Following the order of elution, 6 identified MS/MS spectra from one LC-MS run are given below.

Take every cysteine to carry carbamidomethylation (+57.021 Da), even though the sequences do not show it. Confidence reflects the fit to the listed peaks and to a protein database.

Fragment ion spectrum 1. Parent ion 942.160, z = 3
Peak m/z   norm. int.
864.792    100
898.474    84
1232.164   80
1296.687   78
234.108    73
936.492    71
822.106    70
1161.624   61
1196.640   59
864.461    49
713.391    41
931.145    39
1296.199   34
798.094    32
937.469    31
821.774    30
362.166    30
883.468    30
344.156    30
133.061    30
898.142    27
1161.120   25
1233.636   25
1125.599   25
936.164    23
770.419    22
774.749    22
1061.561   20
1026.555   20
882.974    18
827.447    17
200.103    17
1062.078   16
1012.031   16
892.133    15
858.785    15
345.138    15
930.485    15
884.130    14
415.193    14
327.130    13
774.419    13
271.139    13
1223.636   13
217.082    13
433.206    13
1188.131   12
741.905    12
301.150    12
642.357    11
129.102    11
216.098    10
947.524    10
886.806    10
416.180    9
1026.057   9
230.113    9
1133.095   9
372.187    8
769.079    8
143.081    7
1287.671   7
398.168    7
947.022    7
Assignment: KAAENKKKEAGGGGVGGPGAKSAAQAAAQTN
Reliability: 90%
Also possible: none close
Backbone bonds with an ion: 14 of 30; Protein match: SERPINE1 mRNA-binding protein 1 (SERBP1, Q8NC51); Position in protein: 32-62; Termini: one end was not made by the enzyme
Interpreted peaks:
* 133.061 = y1
* 143.081 = AA internal
* 200.103 = AQ internal
* 216.098 = y2-18
* 217.082 = y2-17
* 230.113 = QT internal
* 234.108 = y2
* 271.139 = AAQ internal
* 301.150 = AQT internal
* 344.156 = y3-18
* 345.138 = y3-17
* 362.166 = y3
* 372.187 = ENK internal
* 415.193 = y4-18
* 416.180 = y4-17
* 433.206 = y4
* 642.357 = b6
* 713.391 = b15^2
* 741.905 = b16^2
* 770.419 = b17^2
* 882.974 = b20^2
* 883.468 = b20^2 isotope
* 936.164 = precursor-18^3
* 936.492 = precursor-17^3
* 947.022 = b21^2
* 947.524 = b21^2 isotope
* 1026.057 = b23^2
* 1026.555 = b23^2 isotope
* 1061.561 = b24^2
* 1125.599 = b25^2
* 1161.120 = b26^2
* 1161.624 = b26^2 isotope
* 1188.131 = b27-17^2
* 1196.640 = b27^2
* 1223.636 = b28-17^2
* 1232.164 = b28^2
* 1287.671 = b29-17^2
* 1296.199 = b29^2

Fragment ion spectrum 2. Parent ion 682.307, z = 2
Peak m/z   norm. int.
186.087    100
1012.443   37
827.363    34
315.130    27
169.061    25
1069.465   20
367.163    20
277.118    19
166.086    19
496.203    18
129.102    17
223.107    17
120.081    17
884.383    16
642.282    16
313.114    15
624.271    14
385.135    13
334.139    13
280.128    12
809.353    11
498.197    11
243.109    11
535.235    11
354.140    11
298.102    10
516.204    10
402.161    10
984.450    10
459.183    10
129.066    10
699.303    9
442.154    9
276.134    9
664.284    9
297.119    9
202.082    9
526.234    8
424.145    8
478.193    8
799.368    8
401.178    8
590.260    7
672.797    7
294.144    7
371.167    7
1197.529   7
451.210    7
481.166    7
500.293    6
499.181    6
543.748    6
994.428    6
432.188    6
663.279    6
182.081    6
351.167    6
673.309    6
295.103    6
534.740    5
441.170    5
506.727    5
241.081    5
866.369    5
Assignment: EDRGPSGQGQGQF via the M+1 peak
Reliability: 99%
Also possible: none close
Backbone bonds with an ion: 8 of 12; Protein match: Mannosyl-oligosaccharide glucosidase (MOGS, Q13724); Position in protein: 307-319
Interpreted peaks:
* 120.081 = immonium F
* 166.086 = y1
* 243.109 = GQG internal
* 276.134 = y2-18
* 277.118 = y2-17
* 294.144 = y2
* 334.139 = y3-17
* 351.167 = y3
* 371.167 = GQGQ internal
* 401.178 = b3
* 441.170 = b4-17
* 506.727 = b10^2
* 526.234 = b11-18^2
* 535.235 = b11^2
* 590.260 = b12-18^2
* 624.271 = b6-18
* 642.282 = b6
* 672.797 = precursor-18^2
* 699.303 = b7
* 799.368 = a8
* 809.353 = b8-18
* 827.363 = b8
* 866.369 = b9-18
* 884.383 = b9
* 984.450 = a10
* 994.428 = b10-18
* 1012.443 = b10
* 1069.465 = b11
* 1197.529 = b12

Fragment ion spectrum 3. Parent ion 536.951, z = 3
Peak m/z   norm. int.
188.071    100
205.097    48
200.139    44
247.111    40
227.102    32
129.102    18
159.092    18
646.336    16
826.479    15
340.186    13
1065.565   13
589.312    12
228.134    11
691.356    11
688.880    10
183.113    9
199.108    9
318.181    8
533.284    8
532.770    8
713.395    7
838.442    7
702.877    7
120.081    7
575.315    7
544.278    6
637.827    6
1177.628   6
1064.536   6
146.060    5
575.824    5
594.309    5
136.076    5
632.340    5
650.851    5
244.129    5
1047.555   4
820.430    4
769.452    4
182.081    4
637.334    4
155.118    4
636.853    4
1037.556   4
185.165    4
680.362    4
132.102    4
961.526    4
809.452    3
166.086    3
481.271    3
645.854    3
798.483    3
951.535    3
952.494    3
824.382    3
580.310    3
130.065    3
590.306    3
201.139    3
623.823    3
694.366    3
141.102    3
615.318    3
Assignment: NLSEKHDKIPEIW
Reliability: 99%
Also possible: none close
Backbone bonds with an ion: 7 of 12; Protein match: GTP-binding protein 4 (GTPBP4, Q9BZE4); Position in protein: 421-433; Termini: one end was not made by the enzyme
Interpreted peaks:
* 159.092 = immonium W
* 200.139 = a2
* 205.097 = y1
* 228.134 = b2
* 318.181 = y2
* 340.186 = IPE internal
* 533.284 = b9^2
* 544.278 = y4
* 637.334 = b11-18^2
* 637.827 = b11-17^2
* 646.336 = b11^2
* 691.356 = y11^2
* 694.366 = b12-17^2
* 702.877 = b12^2
* 824.382 = b7
* 952.494 = b8
* 1037.556 = y8
* 1047.555 = b9-18
* 1065.565 = b9

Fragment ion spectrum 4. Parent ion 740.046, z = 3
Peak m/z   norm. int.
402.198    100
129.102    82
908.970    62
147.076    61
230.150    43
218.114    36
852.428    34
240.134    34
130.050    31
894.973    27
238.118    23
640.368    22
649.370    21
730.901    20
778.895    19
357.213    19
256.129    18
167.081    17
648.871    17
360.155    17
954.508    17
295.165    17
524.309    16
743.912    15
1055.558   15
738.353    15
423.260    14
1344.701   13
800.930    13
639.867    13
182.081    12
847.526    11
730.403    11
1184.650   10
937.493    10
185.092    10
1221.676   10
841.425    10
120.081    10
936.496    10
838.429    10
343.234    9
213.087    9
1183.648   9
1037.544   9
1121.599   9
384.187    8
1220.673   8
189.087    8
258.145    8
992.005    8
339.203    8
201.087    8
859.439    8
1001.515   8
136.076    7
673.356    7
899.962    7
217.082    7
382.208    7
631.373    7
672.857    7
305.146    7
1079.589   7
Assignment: SEGGPPGRPKPGAGVPDFLPSAQ
Reliability: 90%
Also possible: none close
Backbone bonds with an ion: 9 of 22; Protein match: Zinc finger CCCH domain-containing protein 4 (ZC3H4, Q9UPT8); Position in protein: 744-766; Termini: one end was not made by the enzyme
Interpreted peaks:
* 120.081 = immonium F
* 130.050 = y1-17
* 147.076 = y1
* 189.087 = a2
* 201.087 = y2-17
* 217.082 = b2
* 218.114 = y2
* 238.118 = PSA-18 internal
* 256.129 = PSA internal
* 305.146 = y3
* 360.155 = PDF internal
* 382.208 = PGAGV internal
* 384.187 = y4-18
* 402.198 = y4
* 672.857 = b15^2
* 673.356 = b15^2 isotope
* 738.353 = b8
* 778.895 = b17^2
* 852.428 = b18^2
* 899.962 = b19-18^2
* 908.970 = b19^2
* 992.005 = b21-18^2
* 1344.701 = b15

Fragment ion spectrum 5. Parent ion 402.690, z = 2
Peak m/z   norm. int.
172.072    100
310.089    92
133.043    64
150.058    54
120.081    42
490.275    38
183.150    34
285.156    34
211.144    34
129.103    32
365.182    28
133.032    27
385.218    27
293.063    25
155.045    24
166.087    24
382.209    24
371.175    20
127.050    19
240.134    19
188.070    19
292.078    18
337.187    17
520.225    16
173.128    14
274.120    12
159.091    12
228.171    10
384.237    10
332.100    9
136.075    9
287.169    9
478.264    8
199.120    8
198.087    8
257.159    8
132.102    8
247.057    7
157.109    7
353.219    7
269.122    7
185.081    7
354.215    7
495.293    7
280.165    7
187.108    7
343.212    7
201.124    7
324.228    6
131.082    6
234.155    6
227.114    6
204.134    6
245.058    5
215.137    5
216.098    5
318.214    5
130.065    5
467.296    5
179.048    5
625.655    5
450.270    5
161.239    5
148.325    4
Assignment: GNLPICM
Reliability: 99%
Also possible: none close
Backbone bonds with an ion: 5 of 6; Termini: one end was not made by the enzyme
Interpreted peaks:
* 133.043 = immonium C(cam)
* 150.058 = y1
* 155.045 = b2-17
* 172.072 = b2
* 257.159 = a3
* 285.156 = b3
* 292.078 = y2-18
* 310.089 = y2
* 324.228 = LPI internal
* 354.215 = a4
* 365.182 = b4-17
* 371.175 = PIC internal
* 382.209 = b4
* 467.296 = a5
* 478.264 = b5-17
* 495.293 = b5
* 520.225 = y4

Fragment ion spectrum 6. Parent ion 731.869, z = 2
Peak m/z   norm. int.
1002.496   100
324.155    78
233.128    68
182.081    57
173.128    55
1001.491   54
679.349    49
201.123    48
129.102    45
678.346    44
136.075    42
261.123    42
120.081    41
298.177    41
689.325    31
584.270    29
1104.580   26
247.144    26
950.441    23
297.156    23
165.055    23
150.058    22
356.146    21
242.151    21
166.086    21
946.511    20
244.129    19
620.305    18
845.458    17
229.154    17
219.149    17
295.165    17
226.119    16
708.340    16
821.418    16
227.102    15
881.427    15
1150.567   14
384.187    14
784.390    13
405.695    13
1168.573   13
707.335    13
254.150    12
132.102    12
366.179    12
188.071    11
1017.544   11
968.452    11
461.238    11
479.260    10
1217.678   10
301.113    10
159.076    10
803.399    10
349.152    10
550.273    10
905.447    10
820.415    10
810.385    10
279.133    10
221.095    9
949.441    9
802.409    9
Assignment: SLPYPPEPGAASLY via the M+1 peak
Reliability: 99%
Also possible: none close
Backbone bonds with an ion: 7 of 13; Protein match: Protein transport protein Sec16A (SEC16A, O15027); Position in protein: 1174-1187
Interpreted peaks:
* 136.075 = immonium Y
* 173.128 = a2
* 182.081 = y1
* 201.123 = b2
* 226.119 = PGA internal
* 295.165 = y2
* 297.156 = PGAA internal
* 298.177 = b3
* 324.155 = PPE internal
* 384.187 = PGAAS internal
* 461.238 = b4
* 584.270 = PYPPE internal
* 678.346 = y7
* 679.349 = y7 isotope
* 784.390 = b7
* 881.427 = b8
* 1001.491 = y10
* 1002.496 = y10 isotope

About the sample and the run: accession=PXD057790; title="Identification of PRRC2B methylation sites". This one is from Homo sapiens. Experimental condition: strain: HEK 293T; extract: chymotrypsin digest. enzyme=chymotrypsin. Acquired on Q Exactive with HCD.